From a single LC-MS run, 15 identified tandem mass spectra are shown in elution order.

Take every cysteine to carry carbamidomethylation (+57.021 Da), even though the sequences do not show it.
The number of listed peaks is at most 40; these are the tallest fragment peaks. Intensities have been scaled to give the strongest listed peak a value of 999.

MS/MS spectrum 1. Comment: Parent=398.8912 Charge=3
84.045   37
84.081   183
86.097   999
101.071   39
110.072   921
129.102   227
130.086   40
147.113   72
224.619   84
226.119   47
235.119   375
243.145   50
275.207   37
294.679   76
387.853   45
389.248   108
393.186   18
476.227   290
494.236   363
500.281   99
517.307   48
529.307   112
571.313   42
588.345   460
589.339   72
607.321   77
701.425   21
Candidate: HPTGTIAQNKK
Reliability: high, 99%
Other contenders: none
Mods: none
Intensity explained: 95%
Protein match: SsrA-binding protein (smpB, Q88DT6)
Protein positions: 7-17
Peak annotations:
84.045   37 "imm Q-NH3"
84.081   183 "imm K-NH3"
86.097   999 "imm L/I"
101.071   39 "imm Q"
110.072   921 "imm H"
129.102   227 "y1-H2O"
130.086   40 "y1-NH3"
147.113   72 "y1"
224.619   84 "n/a"
226.119   47 "n/a"
235.119   375 "b2"
243.145   50 "internal NK"
275.207   37 "y2"
294.679   76 "y5^2"
387.853   45 "n/a"
389.248   108 "y3"
393.186   18 "b4"
476.227   290 "b5-H2O"
494.236   363 "b5"
500.281   99 "y4-NH3"
517.307   48 "y4"
529.307   112 "y10^2"
571.313   42 "y5-NH3"
588.345   460 "y5"
589.339   72 "n/a"
607.321   77 "b6"
701.425   21 "y6"

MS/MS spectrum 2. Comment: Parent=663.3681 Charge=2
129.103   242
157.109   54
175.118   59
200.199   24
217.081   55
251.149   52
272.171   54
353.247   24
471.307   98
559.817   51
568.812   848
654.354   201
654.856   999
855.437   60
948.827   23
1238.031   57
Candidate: RSAAPAATEKAPR
Reliability: fairly high, 90%
Other contenders: none
Mods: none
Intensity explained: 53%
Protein match: Transcriptional regulator MvaT, P16 subunit (PP_2947, Q88IQ2)
Protein positions: 67-79
Peak annotations:
129.103   242 "n/a"
157.109   54 "y1-H2O"
175.118   59 "y1"
200.199   24 "n/a"
217.081   55 "n/a"
251.149   52 "n/a"
272.171   54 "y2"
353.247   24 "n/a"
471.307   98 "y4"
559.817   51 "n/a"
568.812   848 "n/a"
654.354   201 "prec-H2O^2"
654.856   999 "prec-NH3^2"
855.437   60 "b9"
948.827   23 "n/a"
1238.031   57 "n/a"

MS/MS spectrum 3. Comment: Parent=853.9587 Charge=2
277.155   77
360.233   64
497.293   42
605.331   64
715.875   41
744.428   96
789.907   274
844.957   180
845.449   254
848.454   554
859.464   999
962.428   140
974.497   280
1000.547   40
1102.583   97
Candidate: LYSQIKDPQHHGRK
Reliability: fairly high, 90%
Other contenders: none
Mods: none
Intensity explained: 83%
Protein match: FAD-dependent protein C-terminal domain-containing protein (PP_1134, Q88NS1)
Protein positions: 169-182
Peak annotations:
277.155   77 "b2"
360.233   64 "y3"
497.293   42 "y4"
605.331   64 "b5"
715.875   41 "y12^2"
744.428   96 "n/a"
789.907   274 "n/a"
844.957   180 "prec-H2O^2"
845.449   254 "prec-NH3^2"
848.454   554 "b7"
859.464   999 "y7"
962.428   140 "n/a"
974.497   280 "y8"
1000.547   40 "n/a"
1102.583   97 "y9"

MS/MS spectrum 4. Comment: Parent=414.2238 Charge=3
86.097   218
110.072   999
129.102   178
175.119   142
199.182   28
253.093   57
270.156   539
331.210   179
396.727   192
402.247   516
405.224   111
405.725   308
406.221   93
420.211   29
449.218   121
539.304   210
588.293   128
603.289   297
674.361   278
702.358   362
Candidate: RYEPGVHAVGR
Reliability: high, 99%
Other contenders: none
Mods: none
Intensity explained: 78%
Protein match: Catabolite repressor-activator, DNA-binding transcriptional dual regulator (cra, Q88PQ6)
Protein positions: 312-322
Peak annotations:
86.097   218 "n/a"
110.072   999 "imm H"
129.102   178 "n/a"
175.119   142 "y1"
199.182   28 "n/a"
253.093   57 "n/a"
270.156   539 "y5^2"
331.210   179 "y3"
396.727   192 "y8^2"
402.247   516 "y4"
405.224   111 "n/a"
405.725   308 "n/a"
406.221   93 "n/a"
420.211   29 "b7^2"
449.218   121 "b3"
539.304   210 "y5"
588.293   128 "n/a"
603.289   297 "b5"
674.361   278 "a6"
702.358   362 "b6"

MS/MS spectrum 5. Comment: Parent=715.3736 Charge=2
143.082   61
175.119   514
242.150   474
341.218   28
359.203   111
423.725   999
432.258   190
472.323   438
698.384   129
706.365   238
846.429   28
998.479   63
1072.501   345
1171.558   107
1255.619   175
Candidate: AAVVGADERESGLR
Reliability: fairly high, 90%
Other contenders: none
Mods: none
Intensity explained: 83%
Protein match: 3-dehydroquinate synthase (aroB, Q88CV2)
Protein positions: 225-238
Peak annotations:
143.082   61 "b2"
175.119   514 "y1"
242.150   474 "b3"
341.218   28 "b4"
359.203   111 "n/a"
423.725   999 "y7^2"
432.258   190 "y4"
472.323   438 "n/a"
698.384   129 "n/a"
706.365   238 "prec-H2O^2"
846.429   28 "y7"
998.479   63 "b10"
1072.501   345 "y10-NH3"
1171.558   107 "y11-NH3"
1255.619   175 "b13"

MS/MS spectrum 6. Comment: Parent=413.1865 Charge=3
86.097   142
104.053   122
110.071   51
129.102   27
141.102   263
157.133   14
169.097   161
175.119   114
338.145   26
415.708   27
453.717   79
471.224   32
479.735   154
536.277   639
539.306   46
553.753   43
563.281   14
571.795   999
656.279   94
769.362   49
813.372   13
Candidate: MAEHICASYR
Reliability: high, 99%
Other contenders: none
Mods: only the fixed ones
Intensity explained: 23%
Protein match: HDOD domain-containing protein (PP_5126, Q88CQ4)
Protein positions: 239-248
Peak annotations:
86.097   142 "imm L/I"
104.053   122 "imm M"
110.071   51 "imm H"
129.102   27 "n/a"
141.102   263 "n/a"
157.133   14 "n/a"
169.097   161 "n/a"
175.119   114 "y1"
338.145   26 "internal AEH"
415.708   27 "n/a"
453.717   79 "y7^2"
471.224   32 "n/a"
479.735   154 "n/a"
536.277   639 "n/a"
539.306   46 "n/a"
553.753   43 "y9^2"
563.281   14 "n/a"
571.795   999 "n/a"
656.279   94 "y5"
769.362   49 "y6"
813.372   13 "n/a"

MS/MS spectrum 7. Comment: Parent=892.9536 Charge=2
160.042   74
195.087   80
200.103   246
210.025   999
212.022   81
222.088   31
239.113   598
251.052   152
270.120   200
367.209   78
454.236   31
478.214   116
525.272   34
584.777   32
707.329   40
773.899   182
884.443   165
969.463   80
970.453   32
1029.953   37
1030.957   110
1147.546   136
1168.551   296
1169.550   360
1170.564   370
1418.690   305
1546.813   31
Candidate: THKSAIELNEALHAHN
Reliability: fairly high, 90%
Other contenders: none
Mods: none
Intensity explained: 38%
Protein match: 2,3,4,5-tetrahydropyridine-2,6-dicarboxylate N-succinyltransferase (dapD, Q88MP1)
Protein positions: 329-344
Peak annotations:
160.042   74 "n/a"
195.087   80 "n/a"
200.103   246 "n/a"
210.025   999 "n/a"
212.022   81 "n/a"
222.088   31 "n/a"
239.113   598 "b2"
251.052   152 "n/a"
270.120   200 "y2"
367.209   78 "b3"
454.236   31 "b4"
478.214   116 "y4"
525.272   34 "b5"
584.777   32 "n/a"
707.329   40 "n/a"
773.899   182 "y14^2"
884.443   165 "prec-NH3^2"
969.463   80 "n/a"
970.453   32 "n/a"
1029.953   37 "n/a"
1030.957   110 "n/a"
1147.546   136 "y10"
1168.551   296 "n/a"
1169.550   360 "n/a"
1170.564   370 "n/a"
1418.690   305 "y13"
1546.813   31 "y14"

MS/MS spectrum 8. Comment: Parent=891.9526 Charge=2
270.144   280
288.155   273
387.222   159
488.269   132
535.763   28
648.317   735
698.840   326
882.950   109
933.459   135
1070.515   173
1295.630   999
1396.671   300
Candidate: SSLVTPQHAEELSTGAR
Reliability: fairly high, 90%
Other contenders: none
Mods: none
Intensity explained: 100%
Protein match: Ribosomal RNA small subunit methyltransferase G (rsmG, P0A124)
Protein positions: 2-18
Peak annotations:
270.144   280 "b3-H2O"
288.155   273 "b3"
387.222   159 "b4"
488.269   132 "b5"
535.763   28 "y10^2"
648.317   735 "y12^2"
698.840   326 "y13^2"
882.950   109 "prec-H2O^2"
933.459   135 "y9"
1070.515   173 "y10"
1295.630   999 "y12"
1396.671   300 "y13"

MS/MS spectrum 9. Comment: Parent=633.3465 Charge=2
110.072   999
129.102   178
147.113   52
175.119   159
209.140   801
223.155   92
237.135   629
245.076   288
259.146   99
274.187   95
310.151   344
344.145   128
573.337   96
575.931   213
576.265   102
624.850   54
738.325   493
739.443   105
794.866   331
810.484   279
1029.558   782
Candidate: HVLEVDGIEVR
Reliability: fairly high, 90%
Other contenders: none
Mods: none
Intensity explained: 58%
Protein match: Metallopeptidase (PP_2238, Q88KQ2)
Protein positions: 278-288
Peak annotations:
110.072   999 "imm H"
129.102   178 "n/a"
147.113   52 "n/a"
175.119   159 "y1"
209.140   801 "a2"
223.155   92 "n/a"
237.135   629 "b2"
245.076   288 "n/a"
259.146   99 "n/a"
274.187   95 "y2"
310.151   344 "n/a"
344.145   128 "internal EVD"
573.337   96 "y5"
575.931   213 "n/a"
576.265   102 "n/a"
624.850   54 "n/a"
738.325   493 "n/a"
739.443   105 "n/a"
794.866   331 "n/a"
810.484   279 "n/a"
1029.558   782 "y9"

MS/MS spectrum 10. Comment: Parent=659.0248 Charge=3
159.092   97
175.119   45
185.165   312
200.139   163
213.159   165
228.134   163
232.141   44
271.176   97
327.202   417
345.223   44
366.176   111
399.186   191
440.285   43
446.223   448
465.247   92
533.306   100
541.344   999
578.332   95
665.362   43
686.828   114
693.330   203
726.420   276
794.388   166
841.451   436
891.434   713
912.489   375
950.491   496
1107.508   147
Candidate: EHVVLSLGDIADGQPVLGR
Reliability: high, 99%
Other contenders: none
Mods: none
Intensity explained: 48%
Protein match: GTP cyclohydrolase-2 (ribA, Q88QH1)
Protein positions: 31-49
Peak annotations:
159.092   97 "n/a"
175.119   45 "y1"
185.165   312 "n/a"
200.139   163 "n/a"
213.159   165 "n/a"
228.134   163 "n/a"
232.141   44 "y2"
271.176   97 "y5^2"
327.202   417 "n/a"
345.223   44 "y3"
366.176   111 "b3"
399.186   191 "n/a"
440.285   43 "n/a"
446.223   448 "n/a"
465.247   92 "b4"
533.306   100 "n/a"
541.344   999 "y5"
578.332   95 "b5"
665.362   43 "b6"
686.828   114 "n/a"
693.330   203 "n/a"
726.420   276 "y7"
794.388   166 "n/a"
841.451   436 "y8"
891.434   713 "n/a"
912.489   375 "y9"
950.491   496 "b9"
1107.508   147 "n/a"
Apparently also in the isolation window: VLNIFPSVDTPTCATSVR (3+, m/z 659.68): b2 213.159, b3 327.202, b4 440.285, y5 533.306, y6 693.330, y8 891.434, y10 1107.508

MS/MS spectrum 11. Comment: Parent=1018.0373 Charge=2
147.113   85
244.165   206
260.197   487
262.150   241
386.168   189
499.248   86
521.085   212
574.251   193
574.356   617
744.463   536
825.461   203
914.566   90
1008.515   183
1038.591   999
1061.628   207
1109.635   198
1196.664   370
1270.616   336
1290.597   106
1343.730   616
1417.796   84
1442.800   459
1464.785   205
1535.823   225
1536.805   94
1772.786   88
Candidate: GNVDLACDKFAVAVGSGILK with an M+1 precursor
Reliability: fairly high, 90%
Other contenders: none
Mods: only the fixed ones
Intensity explained: 41%
Peak annotations:
147.113   85 "y1"
244.165   206 "n/a"
260.197   487 "y2"
262.150   241 "n/a"
386.168   189 "b4"
499.248   86 "b5"
521.085   212 "n/a"
574.251   193 "n/a"
574.356   617 "y6"
744.463   536 "y8"
825.461   203 "n/a"
914.566   90 "y10"
1008.515   183 "prec-H2O^2"
1038.591   999 "n/a"
1061.628   207 "y11"
1109.635   198 "n/a"
1196.664   370 "n/a"
1270.616   336 "n/a"
1290.597   106 "b12"
1343.730   616 "n/a"
1417.796   84 "n/a"
1442.800   459 "n/a"
1464.785   205 "y14"
1535.823   225 "y15"
1536.805   94 "n/a"
1772.786   88 "n/a"

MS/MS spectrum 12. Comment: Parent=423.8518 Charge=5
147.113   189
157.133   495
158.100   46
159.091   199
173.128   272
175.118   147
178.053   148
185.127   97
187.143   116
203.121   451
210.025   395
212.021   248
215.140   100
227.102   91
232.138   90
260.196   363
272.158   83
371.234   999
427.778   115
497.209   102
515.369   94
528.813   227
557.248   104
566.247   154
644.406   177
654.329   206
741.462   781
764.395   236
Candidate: AISIALHGNAAEILPELVKR
Reliability: fairly high, 90%
Other contenders: none
Mods: none
Intensity explained: 46%
Protein match: Urocanate hydratase (hutU, Q88CZ6)
Protein positions: 235-254
Peak annotations:
147.113   189 "n/a"
157.133   495 "a2"
158.100   46 "n/a"
159.091   199 "n/a"
173.128   272 "n/a"
175.118   147 "y1"
178.053   148 "n/a"
185.127   97 "b2"
187.143   116 "n/a"
203.121   451 "n/a"
210.025   395 "n/a"
212.021   248 "n/a"
215.140   100 "n/a"
227.102   91 "internal PE"
232.138   90 "n/a"
260.196   363 "n/a"
272.158   83 "b3"
371.234   999 "y6^2"
427.778   115 "y7^2"
497.209   102 "n/a"
515.369   94 "y4"
528.813   227 "n/a"
557.248   104 "n/a"
566.247   154 "n/a"
644.406   177 "y5"
654.329   206 "n/a"
741.462   781 "y6"
764.395   236 "n/a"

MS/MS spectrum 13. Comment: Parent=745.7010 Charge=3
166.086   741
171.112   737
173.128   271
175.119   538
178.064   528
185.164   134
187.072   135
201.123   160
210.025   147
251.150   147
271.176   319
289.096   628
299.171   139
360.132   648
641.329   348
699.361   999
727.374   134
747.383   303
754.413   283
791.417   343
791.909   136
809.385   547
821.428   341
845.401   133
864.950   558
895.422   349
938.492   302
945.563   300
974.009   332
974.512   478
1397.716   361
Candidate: CQAFFALPFDHLDREQLK
Reliability: fairly high, 90%
Other contenders: none
Mods: only the fixed ones
Intensity explained: 43%
Protein match: Arsenate reductase (PP_2716, Q88JD3)
Protein positions: 130-147
Peak annotations:
166.086   741 "n/a"
171.112   737 "n/a"
173.128   271 "n/a"
175.119   538 "n/a"
178.064   528 "n/a"
185.164   134 "n/a"
187.072   135 "n/a"
201.123   160 "n/a"
210.025   147 "n/a"
251.150   147 "n/a"
271.176   319 "n/a"
289.096   628 "b2"
299.171   139 "n/a"
360.132   648 "b3"
641.329   348 "n/a"
699.361   999 "y11^2"
727.374   134 "n/a"
747.383   303 "y12-NH3^2"
754.413   283 "n/a"
791.417   343 "y13^2"
791.909   136 "n/a"
809.385   547 "n/a"
821.428   341 "n/a"
845.401   133 "n/a"
864.950   558 "y14^2"
895.422   349 "n/a"
938.492   302 "y15^2"
945.563   300 "n/a"
974.009   332 "y16^2"
974.512   478 "y16^2 isotope"
1397.716   361 "y11"

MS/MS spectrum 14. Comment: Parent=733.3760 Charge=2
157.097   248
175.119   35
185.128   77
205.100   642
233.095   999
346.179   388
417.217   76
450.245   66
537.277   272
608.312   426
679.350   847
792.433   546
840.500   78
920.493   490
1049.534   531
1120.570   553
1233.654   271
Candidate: TMLAEQLAASFGAR
Reliability: high, 99%
Other contenders: none
Mods: none
Intensity explained: 95%
Protein match: ATPase, AAA family (PP_4573, Q88E93)
Protein positions: 40-53
Peak annotations:
157.097   248 "n/a"
175.119   35 "y1"
185.128   77 "internal LA"
205.100   642 "a2"
233.095   999 "b2"
346.179   388 "b3"
417.217   76 "b4"
450.245   66 "y4"
537.277   272 "y5"
608.312   426 "y6"
679.350   847 "y7"
792.433   546 "y8"
840.500   78 "n/a"
920.493   490 "y9"
1049.534   531 "y10"
1120.570   553 "y11"
1233.654   271 "y12"

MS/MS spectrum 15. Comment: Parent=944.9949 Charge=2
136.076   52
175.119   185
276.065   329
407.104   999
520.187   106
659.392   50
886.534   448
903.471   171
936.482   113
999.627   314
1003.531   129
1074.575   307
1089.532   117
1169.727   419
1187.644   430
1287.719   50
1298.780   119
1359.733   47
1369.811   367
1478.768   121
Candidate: CDMIAEGIIGAVKEVGVK
Reliability: fairly high, 90%
Other contenders: none
Mods: only the fixed ones
Intensity explained: 66%
Protein match: Succinate--CoA ligase [ADP-forming] subunit beta (sucC, Q88FB2)
Protein positions: 325-342
Peak annotations:
136.076   52 "n/a"
175.119   185 "n/a"
276.065   329 "b2"
407.104   999 "b3"
520.187   106 "b4"
659.392   50 "n/a"
886.534   448 "y9"
903.471   171 "n/a"
936.482   113 "prec-NH3^2"
999.627   314 "y10"
1003.531   129 "n/a"
1074.575   307 "n/a"
1089.532   117 "n/a"
1169.727   419 "y12"
1187.644   430 "n/a"
1287.719   50 "n/a"
1298.780   119 "y13"
1359.733   47 "n/a"
1369.811   367 "y14"
1478.768   121 "n/a"

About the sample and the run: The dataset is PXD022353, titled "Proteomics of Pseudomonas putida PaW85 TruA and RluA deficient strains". The sample comes from Pseudomonas putida KT2440. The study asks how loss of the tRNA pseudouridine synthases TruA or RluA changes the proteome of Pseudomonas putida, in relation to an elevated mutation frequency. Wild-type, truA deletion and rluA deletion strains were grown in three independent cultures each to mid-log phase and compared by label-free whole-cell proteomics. Experimental condition: strain: PaW85 (KT2440 isogenic); material: whole cells; genotype: truA deletion; medium: M9 glucose + casamino acids; time: mid-log phase. The digestion used trypsin. MS instrument: LTQ Orbitrap XL.